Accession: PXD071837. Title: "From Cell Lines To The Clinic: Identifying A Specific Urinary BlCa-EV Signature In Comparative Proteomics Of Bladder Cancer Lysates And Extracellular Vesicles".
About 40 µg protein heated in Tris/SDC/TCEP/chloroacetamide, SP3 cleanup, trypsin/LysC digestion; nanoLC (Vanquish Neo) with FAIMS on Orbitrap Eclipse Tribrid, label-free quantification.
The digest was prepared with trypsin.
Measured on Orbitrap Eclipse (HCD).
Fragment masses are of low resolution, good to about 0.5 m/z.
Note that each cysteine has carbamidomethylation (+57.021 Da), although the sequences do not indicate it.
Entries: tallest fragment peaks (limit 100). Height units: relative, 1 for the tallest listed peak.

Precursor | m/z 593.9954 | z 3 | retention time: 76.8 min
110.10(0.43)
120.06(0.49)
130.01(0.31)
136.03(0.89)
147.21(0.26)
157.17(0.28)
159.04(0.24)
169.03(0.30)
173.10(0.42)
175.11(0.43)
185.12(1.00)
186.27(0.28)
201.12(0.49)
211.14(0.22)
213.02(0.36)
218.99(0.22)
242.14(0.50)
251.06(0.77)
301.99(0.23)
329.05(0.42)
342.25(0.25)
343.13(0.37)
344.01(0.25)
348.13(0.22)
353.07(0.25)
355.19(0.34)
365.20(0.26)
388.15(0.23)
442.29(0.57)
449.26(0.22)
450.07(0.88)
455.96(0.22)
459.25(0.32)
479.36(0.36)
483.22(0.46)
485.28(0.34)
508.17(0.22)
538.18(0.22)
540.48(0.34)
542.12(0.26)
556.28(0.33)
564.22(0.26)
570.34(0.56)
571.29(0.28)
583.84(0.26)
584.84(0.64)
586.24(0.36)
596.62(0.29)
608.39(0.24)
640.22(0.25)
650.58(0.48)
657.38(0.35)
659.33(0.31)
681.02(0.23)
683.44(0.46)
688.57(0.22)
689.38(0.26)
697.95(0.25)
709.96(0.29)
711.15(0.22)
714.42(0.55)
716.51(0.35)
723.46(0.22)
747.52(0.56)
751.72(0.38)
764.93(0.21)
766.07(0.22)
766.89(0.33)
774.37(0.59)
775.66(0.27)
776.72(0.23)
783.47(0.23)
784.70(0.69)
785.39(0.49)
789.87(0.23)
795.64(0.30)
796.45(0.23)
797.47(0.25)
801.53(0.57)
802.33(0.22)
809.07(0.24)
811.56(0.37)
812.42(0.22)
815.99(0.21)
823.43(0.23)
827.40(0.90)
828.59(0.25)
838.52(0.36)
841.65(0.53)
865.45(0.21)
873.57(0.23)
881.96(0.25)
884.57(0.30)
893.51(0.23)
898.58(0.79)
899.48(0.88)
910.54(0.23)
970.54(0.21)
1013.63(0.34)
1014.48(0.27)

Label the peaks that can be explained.
y1-H2O (157.17), a2 (173.10), y1 (175.11), b2 (201.12), y3 (343.13), y4 or b4 (442.29), y9^2 (450.07), y10^2 (485.28), b5 (570.34), y6 (657.38), b6 (683.44), y7 (714.42), a7 or y8-H2O (783.47), y8 (801.53), b7 (811.56), b7 M+1 (812.42), y9 (898.58)

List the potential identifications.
{"SLQLQLQAPSGNTVPAR": "99%"}